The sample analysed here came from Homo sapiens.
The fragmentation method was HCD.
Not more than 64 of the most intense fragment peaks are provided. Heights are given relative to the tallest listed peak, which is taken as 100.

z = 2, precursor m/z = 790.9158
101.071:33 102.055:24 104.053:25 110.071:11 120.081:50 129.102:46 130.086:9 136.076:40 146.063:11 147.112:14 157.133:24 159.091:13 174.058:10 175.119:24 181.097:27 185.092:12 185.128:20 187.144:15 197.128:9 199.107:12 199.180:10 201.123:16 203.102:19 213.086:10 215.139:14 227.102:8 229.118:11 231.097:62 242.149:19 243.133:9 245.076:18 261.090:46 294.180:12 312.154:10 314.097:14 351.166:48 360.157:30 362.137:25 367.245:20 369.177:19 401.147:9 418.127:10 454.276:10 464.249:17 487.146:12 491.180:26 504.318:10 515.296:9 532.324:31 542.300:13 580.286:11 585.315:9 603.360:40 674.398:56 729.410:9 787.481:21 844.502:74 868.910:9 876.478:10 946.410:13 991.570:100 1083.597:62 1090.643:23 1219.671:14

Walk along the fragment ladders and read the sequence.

The precursor is at m/z 790.9158, its charge is 2+, and its neutral mass is 1579.817 Da.

Here is the y series, read from the C-terminus and starting from water plus a proton (19.018):
y1 175.119: +156.101 = R
y 532.324: +357.205 = a gap, left open
y 603.360: +71.036 = A
y 674.398: +71.038 = A
y 787.481: +113.083 = L/I
y 844.502: +57.021 = G
y 991.570: +147.068 = F
y 1090.643: +99.073 = V
y 1219.671: +129.028 = E
Subtract the last y ion from the whole peptide (MH+): 361.15 = a gap, left open

Beginning at a proton (1.007), read the b ions from the N-terminus:
b2 231.097: +230.090 = possibly E + T, or M + V (order not shown)
b3 362.137: +131.040 = M
b4 491.180: +129.043 = E

Together the steps give [230.090]MEVFGLAA[357.205]R, with each open stretch written as its mass. Any L could be I.

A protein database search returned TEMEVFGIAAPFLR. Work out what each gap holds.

TE accounts for the 230.090 gap (calc. 230.090).
PFL accounts for the 357.205 gap (calc. 357.205).
Whole peptide: calculated 1579.807 Da, measured 1579.817.

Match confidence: very likely, 90%
Assigned peaks:
y1: 175.12
y4: 532.32
y5: 603.36
y6: 674.40
y7: 787.48
y8: 844.50
y9: 991.57
y10: 1090.64
y11: 1219.67
b2: 231.10
b3: 362.14
b4: 491.18
y4-NH3: 515.30
b2-H2O: 213.09
a2: 203.10
int IA-CO: 157.13
int IA: 185.13
int EV-CO: 201.12
int EV: 229.12
int GIA: 242.15
int EM: 261.09
int MEV: 360.16
E immonium: 102.06
M immonium: 104.05
F immonium: 120.08